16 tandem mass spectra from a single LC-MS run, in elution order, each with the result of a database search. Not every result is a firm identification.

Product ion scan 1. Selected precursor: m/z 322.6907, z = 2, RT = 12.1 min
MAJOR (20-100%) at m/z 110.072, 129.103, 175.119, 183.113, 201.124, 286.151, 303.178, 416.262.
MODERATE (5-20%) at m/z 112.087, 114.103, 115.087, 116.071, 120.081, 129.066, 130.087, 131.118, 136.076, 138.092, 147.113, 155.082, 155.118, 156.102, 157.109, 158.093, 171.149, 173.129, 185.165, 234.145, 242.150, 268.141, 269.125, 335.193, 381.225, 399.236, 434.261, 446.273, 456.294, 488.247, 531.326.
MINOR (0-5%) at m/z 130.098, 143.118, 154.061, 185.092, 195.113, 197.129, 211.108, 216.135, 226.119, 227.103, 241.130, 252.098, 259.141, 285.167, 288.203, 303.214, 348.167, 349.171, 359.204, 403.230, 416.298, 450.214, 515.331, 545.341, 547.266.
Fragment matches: nothing assigned
Possible sequences: not identified

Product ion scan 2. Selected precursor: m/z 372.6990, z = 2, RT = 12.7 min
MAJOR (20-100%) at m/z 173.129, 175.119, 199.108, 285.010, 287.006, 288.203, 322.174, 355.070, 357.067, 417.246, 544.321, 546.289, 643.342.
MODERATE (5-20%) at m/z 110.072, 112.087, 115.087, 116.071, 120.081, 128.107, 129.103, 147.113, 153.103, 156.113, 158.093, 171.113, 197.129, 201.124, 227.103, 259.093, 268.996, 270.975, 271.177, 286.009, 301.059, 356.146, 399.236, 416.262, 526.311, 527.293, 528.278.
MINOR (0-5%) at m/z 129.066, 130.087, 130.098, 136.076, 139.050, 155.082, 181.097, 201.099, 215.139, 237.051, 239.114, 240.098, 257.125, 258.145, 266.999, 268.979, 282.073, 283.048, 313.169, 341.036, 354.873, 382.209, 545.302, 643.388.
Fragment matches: 129.103 y1-H2O; 130.087 y1-NH3; 147.113 y1; 171.113 a2; 181.097 b2-H2O; 199.108 b2; 313.169 y7-H2O 2+; 322.174 y7 2+; 528.278 y6-H2O; 546.289 y6; 643.342 y7
Possible sequences:
1) TPPGSASK [0.25]

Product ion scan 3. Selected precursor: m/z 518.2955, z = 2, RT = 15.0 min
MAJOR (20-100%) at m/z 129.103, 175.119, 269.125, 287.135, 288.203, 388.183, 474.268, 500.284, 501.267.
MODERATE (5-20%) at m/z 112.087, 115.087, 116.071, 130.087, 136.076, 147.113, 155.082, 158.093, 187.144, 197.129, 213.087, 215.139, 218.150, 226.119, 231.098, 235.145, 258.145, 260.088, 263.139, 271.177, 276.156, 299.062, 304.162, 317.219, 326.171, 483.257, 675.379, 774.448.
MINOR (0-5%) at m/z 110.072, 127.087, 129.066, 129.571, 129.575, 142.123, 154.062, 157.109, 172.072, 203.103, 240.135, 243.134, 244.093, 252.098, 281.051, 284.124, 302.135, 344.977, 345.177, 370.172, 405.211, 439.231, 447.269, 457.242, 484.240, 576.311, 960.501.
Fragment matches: nothing assigned
Possible sequences: no confident match

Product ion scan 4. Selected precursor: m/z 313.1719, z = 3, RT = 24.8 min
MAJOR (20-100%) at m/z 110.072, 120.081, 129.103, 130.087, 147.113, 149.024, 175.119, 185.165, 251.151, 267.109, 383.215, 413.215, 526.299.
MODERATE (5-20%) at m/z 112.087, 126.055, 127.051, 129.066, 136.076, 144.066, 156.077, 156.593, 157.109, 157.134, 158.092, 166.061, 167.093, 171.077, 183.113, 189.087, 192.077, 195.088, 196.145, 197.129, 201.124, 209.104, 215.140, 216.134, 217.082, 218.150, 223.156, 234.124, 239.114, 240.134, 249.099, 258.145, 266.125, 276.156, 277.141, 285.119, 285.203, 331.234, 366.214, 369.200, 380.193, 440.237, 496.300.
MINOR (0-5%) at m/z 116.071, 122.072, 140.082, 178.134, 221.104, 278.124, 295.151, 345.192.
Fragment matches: nothing assigned
Possible sequences: no confident match

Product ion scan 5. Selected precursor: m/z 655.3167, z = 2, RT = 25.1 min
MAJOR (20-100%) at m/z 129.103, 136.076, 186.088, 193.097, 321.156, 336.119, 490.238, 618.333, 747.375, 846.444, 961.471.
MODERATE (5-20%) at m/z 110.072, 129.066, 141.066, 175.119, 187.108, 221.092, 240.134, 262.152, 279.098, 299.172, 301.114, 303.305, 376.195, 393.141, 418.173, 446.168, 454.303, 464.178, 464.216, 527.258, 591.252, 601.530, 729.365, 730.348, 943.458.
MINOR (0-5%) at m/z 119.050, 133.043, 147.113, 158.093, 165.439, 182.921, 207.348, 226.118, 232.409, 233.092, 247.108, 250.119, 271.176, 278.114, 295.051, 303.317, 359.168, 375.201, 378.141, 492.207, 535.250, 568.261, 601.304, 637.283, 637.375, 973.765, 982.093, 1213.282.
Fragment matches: nothing assigned
Possible sequences: none found

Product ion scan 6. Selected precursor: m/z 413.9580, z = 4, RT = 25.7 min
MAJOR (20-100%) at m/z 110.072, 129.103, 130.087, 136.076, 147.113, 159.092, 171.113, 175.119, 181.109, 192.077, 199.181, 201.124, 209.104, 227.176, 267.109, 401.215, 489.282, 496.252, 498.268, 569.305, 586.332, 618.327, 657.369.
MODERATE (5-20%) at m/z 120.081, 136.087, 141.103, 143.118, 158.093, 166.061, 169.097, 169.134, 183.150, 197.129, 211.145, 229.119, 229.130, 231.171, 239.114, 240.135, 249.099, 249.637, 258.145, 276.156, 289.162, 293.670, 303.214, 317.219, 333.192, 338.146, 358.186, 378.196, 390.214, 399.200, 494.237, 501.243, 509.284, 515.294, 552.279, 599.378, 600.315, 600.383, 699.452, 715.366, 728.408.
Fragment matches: nothing assigned
Possible sequences: no confident match

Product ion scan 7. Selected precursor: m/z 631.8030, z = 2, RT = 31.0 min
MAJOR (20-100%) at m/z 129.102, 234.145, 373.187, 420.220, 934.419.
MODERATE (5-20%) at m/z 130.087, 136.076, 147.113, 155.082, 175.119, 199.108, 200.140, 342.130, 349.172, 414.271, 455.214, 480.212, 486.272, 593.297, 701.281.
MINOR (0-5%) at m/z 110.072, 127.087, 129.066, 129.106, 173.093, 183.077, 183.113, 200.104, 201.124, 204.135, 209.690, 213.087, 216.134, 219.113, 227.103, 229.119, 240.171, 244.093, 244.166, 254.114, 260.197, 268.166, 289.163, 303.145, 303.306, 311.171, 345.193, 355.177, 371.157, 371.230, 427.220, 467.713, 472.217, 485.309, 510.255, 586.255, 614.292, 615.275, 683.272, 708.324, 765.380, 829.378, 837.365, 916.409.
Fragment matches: 129.102 y1-H2O; 130.087 y1-NH3; 147.113 y1; 173.093 a2; 183.077 b2-H2O; 216.134 y2-H2O; 234.145 y2; 311.171 b3-H2O; 342.130 int(PED); 349.172 y3; 455.214 int(PEDL); 467.713 y8 2+; 480.212 y4; 586.255 int(PEDLM); 593.297 y5; 701.281 int(PEDLMD); 708.324 y6; 765.380 b7-H2O; 837.365 y7; 916.409 y8-H2O; 934.419 y8
Possible sequences:
1) EAKPEDLMDSK [0.90]
2) EAKPDELMDSK [0.10]
Another sequence also explains some of the peaks.
Calculated mass: 1261.5860 Da | Backbone bonds with an ion: 8 of 10 | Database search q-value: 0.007 | Organism: Mus musculus

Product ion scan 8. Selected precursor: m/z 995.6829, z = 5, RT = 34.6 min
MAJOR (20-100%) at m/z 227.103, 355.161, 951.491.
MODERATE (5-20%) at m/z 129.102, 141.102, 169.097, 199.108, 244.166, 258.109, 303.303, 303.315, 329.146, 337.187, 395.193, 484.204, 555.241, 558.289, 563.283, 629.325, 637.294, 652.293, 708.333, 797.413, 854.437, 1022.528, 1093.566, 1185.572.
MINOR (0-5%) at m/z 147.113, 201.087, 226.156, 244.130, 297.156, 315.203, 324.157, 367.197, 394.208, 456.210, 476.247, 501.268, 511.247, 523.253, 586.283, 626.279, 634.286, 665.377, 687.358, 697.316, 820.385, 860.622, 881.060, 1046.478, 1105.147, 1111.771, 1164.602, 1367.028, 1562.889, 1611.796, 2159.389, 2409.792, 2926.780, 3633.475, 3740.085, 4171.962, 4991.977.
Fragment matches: nothing assigned
Possible sequences: no confident match

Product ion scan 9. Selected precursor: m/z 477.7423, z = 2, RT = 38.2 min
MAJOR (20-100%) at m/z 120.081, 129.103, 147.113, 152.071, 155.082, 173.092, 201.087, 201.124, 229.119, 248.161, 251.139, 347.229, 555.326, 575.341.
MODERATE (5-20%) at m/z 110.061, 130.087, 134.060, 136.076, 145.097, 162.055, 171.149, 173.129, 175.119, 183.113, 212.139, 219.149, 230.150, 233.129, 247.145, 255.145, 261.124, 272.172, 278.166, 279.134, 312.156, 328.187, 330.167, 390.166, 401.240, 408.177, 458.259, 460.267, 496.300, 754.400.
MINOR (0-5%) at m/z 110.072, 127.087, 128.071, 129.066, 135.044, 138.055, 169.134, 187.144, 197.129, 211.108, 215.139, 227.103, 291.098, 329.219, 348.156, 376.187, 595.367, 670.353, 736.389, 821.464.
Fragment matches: 129.103 y1-H2O; 130.087 y1-NH3; 147.113 y1; 212.139 b2-H2O; 230.150 b2; 248.161 y2; 460.267 b4
Possible sequences:
1) KTMVSC(cam)TK [0.55]

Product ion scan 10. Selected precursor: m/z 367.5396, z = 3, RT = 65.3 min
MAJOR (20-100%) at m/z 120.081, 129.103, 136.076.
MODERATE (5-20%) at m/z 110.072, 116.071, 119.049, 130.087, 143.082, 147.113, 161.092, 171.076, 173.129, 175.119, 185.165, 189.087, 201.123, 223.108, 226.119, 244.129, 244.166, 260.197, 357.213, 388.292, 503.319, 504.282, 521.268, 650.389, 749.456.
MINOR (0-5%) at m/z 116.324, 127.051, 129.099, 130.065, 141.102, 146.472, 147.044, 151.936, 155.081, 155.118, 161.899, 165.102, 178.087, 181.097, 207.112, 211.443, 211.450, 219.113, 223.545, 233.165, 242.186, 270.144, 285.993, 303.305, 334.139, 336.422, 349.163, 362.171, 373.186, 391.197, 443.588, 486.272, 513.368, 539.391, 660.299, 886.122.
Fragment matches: nothing assigned
Possible sequences: no reliable match

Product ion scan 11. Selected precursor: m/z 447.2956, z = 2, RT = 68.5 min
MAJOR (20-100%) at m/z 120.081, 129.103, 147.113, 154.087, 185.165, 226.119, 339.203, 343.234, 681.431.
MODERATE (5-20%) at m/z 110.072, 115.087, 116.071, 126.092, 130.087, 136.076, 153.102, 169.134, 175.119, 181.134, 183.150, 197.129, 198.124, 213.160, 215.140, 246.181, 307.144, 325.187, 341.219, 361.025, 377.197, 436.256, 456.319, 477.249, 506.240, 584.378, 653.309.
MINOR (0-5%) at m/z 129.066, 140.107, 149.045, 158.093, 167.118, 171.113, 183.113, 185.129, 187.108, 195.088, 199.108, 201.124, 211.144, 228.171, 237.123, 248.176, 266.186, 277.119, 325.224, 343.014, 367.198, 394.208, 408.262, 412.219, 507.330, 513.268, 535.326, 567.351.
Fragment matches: 129.103 y1-H2O; 130.087 y1-NH3; 147.113 y1; 185.165 a2; 213.160 b2; 228.171 y2-H2O; 246.181 y2; 325.224 y3-H2O; 339.203 int(LPQ); 341.219 y6 2+; 343.234 y3; 436.256 int(PQIP); 456.319 y4; 535.326 int(PQIPV); 567.351 y5-NH3; 584.378 y5; 681.431 y6
Possible sequences:
1) VLPQIPVK [0.95]
Calculated mass: 892.5746 Da | Backbone bonds with an ion: 6 of 7 | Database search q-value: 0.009 | Organism: Mus musculus

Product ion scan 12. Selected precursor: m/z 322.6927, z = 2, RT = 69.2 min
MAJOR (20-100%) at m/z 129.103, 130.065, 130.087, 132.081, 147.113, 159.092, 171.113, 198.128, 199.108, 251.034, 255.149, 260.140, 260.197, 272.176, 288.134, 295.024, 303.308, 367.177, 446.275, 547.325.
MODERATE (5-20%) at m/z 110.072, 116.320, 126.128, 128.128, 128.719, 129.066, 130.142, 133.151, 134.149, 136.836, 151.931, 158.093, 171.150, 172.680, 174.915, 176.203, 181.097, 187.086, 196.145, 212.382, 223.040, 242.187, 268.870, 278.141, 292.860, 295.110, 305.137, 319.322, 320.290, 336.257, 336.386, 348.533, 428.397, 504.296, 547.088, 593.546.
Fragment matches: nothing assigned
Possible sequences: none found

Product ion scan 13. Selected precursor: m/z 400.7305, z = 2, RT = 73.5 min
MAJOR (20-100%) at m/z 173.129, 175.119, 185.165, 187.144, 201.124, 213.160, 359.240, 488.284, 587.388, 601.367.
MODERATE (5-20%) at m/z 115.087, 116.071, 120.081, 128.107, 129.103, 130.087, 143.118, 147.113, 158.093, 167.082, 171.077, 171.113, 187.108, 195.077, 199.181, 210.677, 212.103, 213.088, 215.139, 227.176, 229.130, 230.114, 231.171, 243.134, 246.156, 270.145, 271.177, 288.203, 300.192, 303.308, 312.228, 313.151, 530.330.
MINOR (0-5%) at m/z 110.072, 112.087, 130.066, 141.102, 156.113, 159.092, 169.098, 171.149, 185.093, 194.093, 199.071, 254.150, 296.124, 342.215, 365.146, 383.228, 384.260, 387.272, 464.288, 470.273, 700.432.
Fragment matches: nothing assigned
Possible sequences: none found

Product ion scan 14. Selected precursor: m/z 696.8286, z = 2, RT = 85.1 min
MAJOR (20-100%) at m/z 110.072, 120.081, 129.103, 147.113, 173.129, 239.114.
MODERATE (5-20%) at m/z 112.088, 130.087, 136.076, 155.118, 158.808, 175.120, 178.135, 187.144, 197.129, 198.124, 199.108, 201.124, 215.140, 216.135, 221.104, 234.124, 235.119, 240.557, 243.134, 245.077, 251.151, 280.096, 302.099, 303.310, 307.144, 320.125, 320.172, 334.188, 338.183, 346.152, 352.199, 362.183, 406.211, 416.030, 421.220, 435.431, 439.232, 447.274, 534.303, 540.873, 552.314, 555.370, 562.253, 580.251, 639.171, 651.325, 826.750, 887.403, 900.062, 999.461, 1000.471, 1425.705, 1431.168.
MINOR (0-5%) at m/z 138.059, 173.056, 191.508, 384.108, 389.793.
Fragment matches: nothing assigned
Possible sequences: unidentified

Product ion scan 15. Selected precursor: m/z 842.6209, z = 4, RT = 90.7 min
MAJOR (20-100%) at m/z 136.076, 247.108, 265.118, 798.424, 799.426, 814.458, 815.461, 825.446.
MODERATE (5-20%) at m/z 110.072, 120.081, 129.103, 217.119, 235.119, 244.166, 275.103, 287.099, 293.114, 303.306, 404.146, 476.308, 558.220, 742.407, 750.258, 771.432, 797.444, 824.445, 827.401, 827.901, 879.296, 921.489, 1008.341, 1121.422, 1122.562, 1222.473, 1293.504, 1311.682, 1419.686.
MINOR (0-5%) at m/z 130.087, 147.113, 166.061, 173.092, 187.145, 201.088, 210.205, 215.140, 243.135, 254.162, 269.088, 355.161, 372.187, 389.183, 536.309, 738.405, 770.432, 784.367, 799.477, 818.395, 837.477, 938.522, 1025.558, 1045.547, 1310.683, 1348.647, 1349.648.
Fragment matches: nothing assigned
Possible sequences: no reliable match

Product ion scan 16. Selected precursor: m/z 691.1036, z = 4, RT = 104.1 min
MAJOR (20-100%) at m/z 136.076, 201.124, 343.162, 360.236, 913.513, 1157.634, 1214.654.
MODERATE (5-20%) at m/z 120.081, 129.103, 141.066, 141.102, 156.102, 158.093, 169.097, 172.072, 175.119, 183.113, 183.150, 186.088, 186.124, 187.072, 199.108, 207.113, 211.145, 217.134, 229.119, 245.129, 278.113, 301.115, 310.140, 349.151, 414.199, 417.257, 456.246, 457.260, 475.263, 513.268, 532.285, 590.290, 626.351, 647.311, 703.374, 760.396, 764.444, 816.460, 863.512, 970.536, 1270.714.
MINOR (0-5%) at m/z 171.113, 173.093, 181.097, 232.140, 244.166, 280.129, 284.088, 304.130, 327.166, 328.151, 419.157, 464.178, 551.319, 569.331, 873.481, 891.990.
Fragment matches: nothing assigned
Possible sequences: unassigned

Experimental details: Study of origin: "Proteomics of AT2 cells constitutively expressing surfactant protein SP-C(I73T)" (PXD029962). Species: Mus musculus. Conditions of this sample: strain: C57BL/6J; material: isolated lung alveolar type 2 cells; genotype: wild type (WT/CreERT). Proteolytic enzyme: trypsin. The peptide ions were fragmented by HCD; the mass spectrometer was Q Exactive HF.